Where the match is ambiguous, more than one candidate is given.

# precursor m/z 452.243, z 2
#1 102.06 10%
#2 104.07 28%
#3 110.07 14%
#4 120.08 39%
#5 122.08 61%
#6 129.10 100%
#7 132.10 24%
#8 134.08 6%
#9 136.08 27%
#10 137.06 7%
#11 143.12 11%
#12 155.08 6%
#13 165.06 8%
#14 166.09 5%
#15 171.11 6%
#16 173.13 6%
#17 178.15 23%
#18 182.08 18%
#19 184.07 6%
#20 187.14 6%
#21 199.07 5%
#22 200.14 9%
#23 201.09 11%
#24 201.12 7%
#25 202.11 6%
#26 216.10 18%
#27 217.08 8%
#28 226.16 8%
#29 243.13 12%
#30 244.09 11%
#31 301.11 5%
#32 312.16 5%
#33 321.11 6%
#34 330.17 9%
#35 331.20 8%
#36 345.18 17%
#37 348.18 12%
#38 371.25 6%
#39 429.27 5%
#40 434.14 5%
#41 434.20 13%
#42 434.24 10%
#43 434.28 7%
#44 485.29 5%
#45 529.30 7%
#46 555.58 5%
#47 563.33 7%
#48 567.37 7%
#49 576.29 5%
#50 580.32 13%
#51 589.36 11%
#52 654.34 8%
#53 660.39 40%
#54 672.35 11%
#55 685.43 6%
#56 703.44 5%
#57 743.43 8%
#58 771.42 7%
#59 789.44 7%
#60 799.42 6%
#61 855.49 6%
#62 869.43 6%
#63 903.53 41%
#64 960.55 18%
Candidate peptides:
1) NEAKLSEL | 95%
Modifications: none; Molecular formula: C38H66N10O15; Intensity explained: 19%; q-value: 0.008; Taxon: Homo sapiens; Precursor neutral mass: 902.471 Da; Residues whose order the peaks leave open: K4-L5, S6-E7
Identified fragments:
  660.39 y6
  132.10 y1
  216.10 a2
  243.13 y2-H2O
  348.18 y3
  589.36 y5
  244.09 b2
  102.06 immonium E
  330.17 y3-H2O
  789.44 y7
  771.42 y7-H2O

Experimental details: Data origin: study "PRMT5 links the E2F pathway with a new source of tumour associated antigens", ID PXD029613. Sampled organism(s): Homo sapiens. Sample conditions: strain: HCT116; material: colon cancer cells. Which protease was used? None; the peptides were measured undigested. Instrument for these spectra: Orbitrap Fusion Lumos.